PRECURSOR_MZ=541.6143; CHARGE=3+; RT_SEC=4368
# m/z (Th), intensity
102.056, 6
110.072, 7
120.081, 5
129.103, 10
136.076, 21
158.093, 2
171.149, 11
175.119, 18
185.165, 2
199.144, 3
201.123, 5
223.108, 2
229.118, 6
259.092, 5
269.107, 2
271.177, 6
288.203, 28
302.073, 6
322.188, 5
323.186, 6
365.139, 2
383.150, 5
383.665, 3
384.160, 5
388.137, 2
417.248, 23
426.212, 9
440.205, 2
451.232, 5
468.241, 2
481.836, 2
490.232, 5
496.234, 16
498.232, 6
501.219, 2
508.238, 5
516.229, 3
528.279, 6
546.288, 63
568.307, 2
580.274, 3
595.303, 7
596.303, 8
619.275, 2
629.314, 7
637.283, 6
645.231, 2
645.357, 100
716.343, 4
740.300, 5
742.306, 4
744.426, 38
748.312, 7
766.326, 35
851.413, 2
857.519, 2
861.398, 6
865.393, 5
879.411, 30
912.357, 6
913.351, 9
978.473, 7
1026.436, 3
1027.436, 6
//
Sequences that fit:
  YSKEEEIVVEELR, probability 99%
Mods: none; Calculated monoisotopic mass: 1621.8199 Da; Cleavages seen: 9 of 12; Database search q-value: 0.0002; Residues whose order the peaks leave open: Y1-E4
Fragment assignments:
102.056,imm. E
136.076,imm. Y
158.093,y1-17
171.149,VV-28 internal
175.119,y1
199.144,VV internal
201.123,VE-28 internal
223.108,a2
229.118,VE internal
259.092,EE internal
271.177,y2-17
288.203,y2
323.186,y5(2+)
383.665,b6(2+)
388.137,EEE internal
417.248,y3
440.205,b7(2+)
490.232,b4-18
501.219,EEEI internal
508.238,b4
516.229,KEEE internal
528.279,y4-18
546.288,y4
619.275,b5-18
637.283,b5
645.357,y5
716.343,b12-17(2+)
744.426,y6
748.312,b6-18
766.326,b6
851.413,a7
857.519,y7
861.398,b7-18
879.411,b7
978.473,b8
Likely also present: HMNLVLGDC(+57.02)EEFR, charge 3, m/z 540.58; its peaks: b2 269.107, y2 322.188, b3 383.150, y3 451.232, b4 496.234, y4 580.274, b5 595.303, y5 740.300, y7 912.357

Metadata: The sample material stems from Arabidopsis thaliana. Experimental condition: strain: Columbia-0; genotype: wild type. Protease: trypsin. Fragmentation: HCD; instrument: Q Exactive HF.